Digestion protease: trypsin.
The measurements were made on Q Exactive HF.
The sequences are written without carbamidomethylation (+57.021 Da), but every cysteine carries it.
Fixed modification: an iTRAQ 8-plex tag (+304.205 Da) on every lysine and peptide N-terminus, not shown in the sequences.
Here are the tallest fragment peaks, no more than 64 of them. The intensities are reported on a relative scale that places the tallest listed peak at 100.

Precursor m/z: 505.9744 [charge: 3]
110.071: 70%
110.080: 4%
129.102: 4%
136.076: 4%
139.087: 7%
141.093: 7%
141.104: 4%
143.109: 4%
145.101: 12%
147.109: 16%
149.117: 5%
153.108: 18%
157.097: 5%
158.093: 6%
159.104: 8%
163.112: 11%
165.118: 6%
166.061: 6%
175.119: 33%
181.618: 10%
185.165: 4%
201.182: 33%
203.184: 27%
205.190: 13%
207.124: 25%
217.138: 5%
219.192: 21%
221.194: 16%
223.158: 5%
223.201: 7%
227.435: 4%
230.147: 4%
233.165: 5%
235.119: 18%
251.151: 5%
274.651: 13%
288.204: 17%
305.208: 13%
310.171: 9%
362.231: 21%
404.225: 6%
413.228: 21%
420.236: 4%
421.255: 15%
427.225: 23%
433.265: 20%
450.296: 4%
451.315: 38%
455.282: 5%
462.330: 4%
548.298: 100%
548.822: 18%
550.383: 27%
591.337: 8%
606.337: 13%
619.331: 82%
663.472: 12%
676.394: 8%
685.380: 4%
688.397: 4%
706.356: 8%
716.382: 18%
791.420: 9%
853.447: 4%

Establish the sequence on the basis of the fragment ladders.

The neutral mass of the precursor (m/z 505.9744, 3+) is 1514.901 Da.

y ions in order from the C-terminus, measured from water plus a proton (19.018):
y1 451.315: +432.297 = K(+304.21)
y2 550.383: +99.068 = V
y3 663.472: +113.089 = L/I
Difference between MH+ and the last y ion: 852.44 = an open gap

b series | from N-terminus | start H+ (1.007):
b1 433.265: +432.258 = Q with the terminal +304.21
b2 548.298: +115.033 = D
b3 619.331: +71.033 = A
b4 716.382: +97.051 = P
b5 853.447: +137.065 = H
MH+ minus water minus the last b ion: 644.45 = an open gap

Matched to QDAPHLVK, 1514.903 Da calc. The ladders do not distinguish L from I.

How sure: high
Annotated peaks:
451.315: y1
550.383: y2
663.472: y3
433.265: b1
548.298: b2
619.331: b3
716.382: b4
853.447: b5
427.225: b5++
591.337: a3
207.124: internal PH-CO
235.119: internal PH
251.151: internal HL
110.071: H immonium
305.208: whole tag